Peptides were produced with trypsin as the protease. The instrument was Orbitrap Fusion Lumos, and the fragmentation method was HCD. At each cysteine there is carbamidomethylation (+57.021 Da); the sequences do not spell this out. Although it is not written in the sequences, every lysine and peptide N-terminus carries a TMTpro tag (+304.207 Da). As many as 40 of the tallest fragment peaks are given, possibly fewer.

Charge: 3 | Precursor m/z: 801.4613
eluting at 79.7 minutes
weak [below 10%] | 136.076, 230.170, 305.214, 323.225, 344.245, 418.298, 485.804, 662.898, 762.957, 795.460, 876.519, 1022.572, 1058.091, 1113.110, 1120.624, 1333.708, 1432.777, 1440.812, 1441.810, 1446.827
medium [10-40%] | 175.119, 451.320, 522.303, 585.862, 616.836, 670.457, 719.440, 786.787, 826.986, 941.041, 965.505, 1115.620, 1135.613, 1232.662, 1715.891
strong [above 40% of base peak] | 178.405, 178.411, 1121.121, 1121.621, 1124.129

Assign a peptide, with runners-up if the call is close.
1) LLRPGEVTPGLSQVEYALR, probability 99%

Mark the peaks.
175.12 (y1 +R); 522.30 (y4 +YAL); 965.51 (y8); 1135.61 (y10 +GL); 1232.66 (y11 +P); 616.84 (y11 2+); 1333.71 (y12 +T); 1432.78 (y13 +V); 1715.89 (y16 +PGE); 418.30 (b1 +L); 344.25 (b3 2+ +LR); 485.80 (b6 2+ +PGE); 585.86 (b8 2+ +VT); 662.90 (b10 2+ +PG); 719.44 (b11 2+ +L); 762.96 (b12 2+ +S); 826.99 (b13 2+ +Q); 876.52 (b14 2+ +V); 941.04 (b15 2+ +E); 1022.57 (b16 2+ +Y); 1058.09 (b17 2+ +A); 670.46 (b3-NH3); 795.46 (precursor-H2O 3+); 136.08 (Imm-Y); 305.21 (tag ion)

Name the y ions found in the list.
y1, y4, y8, y10, y11, y12, y13 and y16.

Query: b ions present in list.
b1, b3, b6, b8, b10, b11, b12, b13, b14, b15, b16 and b17.

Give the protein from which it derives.
Xaa-Pro aminopeptidase 3 (XPNPEP3, Q9NQH7), residues 57 to 75.